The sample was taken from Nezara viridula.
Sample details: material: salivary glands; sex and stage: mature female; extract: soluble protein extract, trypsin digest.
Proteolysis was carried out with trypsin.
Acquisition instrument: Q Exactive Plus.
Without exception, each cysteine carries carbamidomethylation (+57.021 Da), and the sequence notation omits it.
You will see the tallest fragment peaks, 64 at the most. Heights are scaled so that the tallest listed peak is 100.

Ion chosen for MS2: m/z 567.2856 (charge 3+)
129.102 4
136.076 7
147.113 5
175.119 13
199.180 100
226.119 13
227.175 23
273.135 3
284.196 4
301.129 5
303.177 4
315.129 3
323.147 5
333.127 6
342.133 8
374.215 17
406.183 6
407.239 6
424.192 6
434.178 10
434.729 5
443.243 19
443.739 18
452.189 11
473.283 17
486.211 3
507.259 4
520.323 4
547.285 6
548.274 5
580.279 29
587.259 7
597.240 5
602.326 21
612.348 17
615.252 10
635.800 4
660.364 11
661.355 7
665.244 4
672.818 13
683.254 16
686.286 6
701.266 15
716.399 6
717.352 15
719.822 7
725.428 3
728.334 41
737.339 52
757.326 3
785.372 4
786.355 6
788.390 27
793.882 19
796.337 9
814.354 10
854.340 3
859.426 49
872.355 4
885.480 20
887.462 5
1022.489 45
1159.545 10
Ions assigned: 175.119 [y1], 303.177 [y2], 374.215 [y3], 473.283 [y4], 602.326 [y5], 717.352 [y6], 788.390 [y7], 859.426 [y8], 1022.489 [y9], 1159.545 [y10], 580.279 [y10^2], 672.818 [y12^2], 737.339 [y13^2], 793.882 [y14^2], 227.175 [b2], 635.800 [y11-NH3^2], 728.334 [y13-H2O^2], 785.372 [y14-NH3^2], 199.180 [a2], 273.135 [int. HY-CO], 301.129 [int. HY], 315.129 [int. EGQ], 323.147 [int. GQH], 452.189 [int. EGQH], 486.211 [int. GQHY], 136.076 [Y immonium]
Candidate peptides:
1. LIEGQHYAADEVAQR [99%]
Mods: none; Elemental formula: C73H114N22O25; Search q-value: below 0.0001; Protein match: Spectrin alpha chain (NEZAVI_LOCUS11186, A0A9P0HHY6); Residues: 536-550; Taxon: Nezara viridula; Neutral mass: 1698.835 Da; Order not fixed by the main ion series: G4-Q5
Apparently also in the isolation window: HGTCGTSIPQLSNQAK/3 at m/z 566.95, with 147.113 [y1], 547.285 [y5], 660.364 [y6], 701.266 [b7], 814.354 [b8], 885.480 [y8]